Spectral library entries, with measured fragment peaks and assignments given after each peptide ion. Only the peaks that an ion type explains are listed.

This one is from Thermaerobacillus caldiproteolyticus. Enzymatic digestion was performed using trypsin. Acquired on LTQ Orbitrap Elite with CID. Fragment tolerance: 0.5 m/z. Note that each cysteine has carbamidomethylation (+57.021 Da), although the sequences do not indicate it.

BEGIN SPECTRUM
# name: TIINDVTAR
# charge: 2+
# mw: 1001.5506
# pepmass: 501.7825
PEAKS
175.10 ... 8.2 y1
187.12 ... 31.9 a2
215.14 ... 29.8 b2
246.18 ... 4.1 y2
272.17 ... 100.0 y5-H2O^2
328.24 ... 6.4 b3
347.21 ... 6.6 y3
394.79 ... 12.5 y7^2
442.20 ... 3.7 b4
557.30 ... 3.2 b5
561.36 ... 6.2 y5
656.45 ... 3.1 b6
675.42 ... 26.4 y6
676.39 ... 9.1 y6+i
757.46 ... 5.4 b7
788.52 ... 94.8 y7
789.50 ... 36.8 y7+i
END SPECTRUM
P(correct): 0.99

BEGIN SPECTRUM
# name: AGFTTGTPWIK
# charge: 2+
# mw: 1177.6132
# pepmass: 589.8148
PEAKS
276.18 ... 6.2 b3
359.12 ... 5.3 b4-H2O
377.10 ... 10.1 b4
460.18 ... 20.1 b5-H2O
478.21 ... 8.7 b5
517.16 ... 9.2 b6-H2O
525.77 ... 9.6 y9^2
535.20 ... 4.2 b6
543.32 ... 42.0 y4
544.31 ... 8.5 y4+i
580.96 ... 100.0 p-H2O^2
618.31 ... 13.2 b7-H2O
636.34 ... 9.2 b7
644.39 ... 10.7 y5
701.38 ... 53.5 y6
702.36 ... 15.0 y6+i
802.46 ... 33.5 y7
803.42 ... 10.7 y7+i
903.50 ... 20.9 y8
904.58 ... 8.1 y8+i
1014.47 ... 7.6 b10-H2O
1032.51 ... 12.8 b10
END SPECTRUM
P(correct): 0.99

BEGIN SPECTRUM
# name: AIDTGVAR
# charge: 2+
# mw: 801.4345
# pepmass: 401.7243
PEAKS
157.04 ... 20.6 a2 or y1-H2O
174.98 ... 6.3 y1
185.08 ... 26.6 b2
229.05 ... 2.6 y2-NH3
246.08 ... 5.3 y2
300.08 ... 9.4 b3
309.75 ... 13.1 y6^2
345.20 ... 3.7 y3
366.25 ... 2.1 y7^2
383.20 ... 4.7 b4-H2O
385.11 ... 10.4 y4-NH3
385.96 ... 1.5 y4-NH3+i
392.79 ... 61.4 p-H2O^2
458.26 ... 2.6 b5
503.32 ... 8.8 y5
504.32 ... 2.3 y5+i
557.36 ... 3.5 b6
618.31 ... 100.0 y6
619.32 ... 20.3 y6+i
END SPECTRUM
P(correct): 0.99

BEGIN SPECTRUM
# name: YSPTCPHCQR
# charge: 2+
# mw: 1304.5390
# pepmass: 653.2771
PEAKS
429.32 ... 4.9 y6^2
463.21 ... 5.5 y3
519.55 ... 9.1 y8-H2O^2
528.44 ... 100.0 y8^2
572.01 ... 7.5 y9^2
591.25 ... 4.4 b5-H2O
600.31 ... 2.4 y4
609.27 ... 11.9 b5
610.22 ... 1.2 b5+i
644.50 ... 35.7 p-H2O^2
697.36 ... 33.8 y5
698.34 ... 9.6 y5+i
843.41 ... 2.4 b7
844.54 ... 1.3 b7+i
857.38 ... 8.2 y6
858.45 ... 2.8 y6+i
958.47 ... 2.5 y7
1055.49 ... 5.2 y8
1056.52 ... 3.6 y8+i
END SPECTRUM
P(correct): 0.99